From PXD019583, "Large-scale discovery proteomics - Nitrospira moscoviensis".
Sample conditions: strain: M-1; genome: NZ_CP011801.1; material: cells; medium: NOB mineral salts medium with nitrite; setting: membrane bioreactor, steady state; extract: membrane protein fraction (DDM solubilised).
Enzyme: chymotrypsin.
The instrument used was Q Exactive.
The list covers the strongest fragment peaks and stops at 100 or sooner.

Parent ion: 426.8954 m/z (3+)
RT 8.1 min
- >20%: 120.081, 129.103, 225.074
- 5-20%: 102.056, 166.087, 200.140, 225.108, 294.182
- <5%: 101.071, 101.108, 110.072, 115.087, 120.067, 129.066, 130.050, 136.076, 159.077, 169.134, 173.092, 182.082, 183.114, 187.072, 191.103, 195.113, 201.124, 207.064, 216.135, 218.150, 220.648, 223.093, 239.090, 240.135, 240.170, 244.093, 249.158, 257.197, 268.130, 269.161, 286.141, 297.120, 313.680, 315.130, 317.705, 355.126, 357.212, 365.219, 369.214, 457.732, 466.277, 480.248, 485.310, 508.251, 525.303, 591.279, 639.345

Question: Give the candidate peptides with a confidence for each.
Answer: KKEVGEQDAKF, 99%

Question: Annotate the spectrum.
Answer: immonium Q (101.071), a1 (101.108), immonium E (102.056), immonium F (120.081), b2^2+ (129.103), y1 (166.087), y3^2+ (183.114), b2-NH3 (240.170), b2 (257.197), EVG-H2O internal (268.130), EVG internal (286.141), y2 (294.182), GEQ-H2O internal (297.120), GEQ internal (315.130), KEV internal (357.212), y3 (365.219), b3-NH3 (369.214), b8^2+ (457.732), y4 (480.248), b4 (485.310), b5-NH3 (525.303), y5-NH3 (591.279)

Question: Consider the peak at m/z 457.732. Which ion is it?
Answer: At m/z 457.732 the ion is b8^2+, which denotes the first 8 residues (KKEVGEQD), charge 2+.

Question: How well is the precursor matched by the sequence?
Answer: The theoretical value, m/z 426.8945, yields a relative error of +2.2 ppm.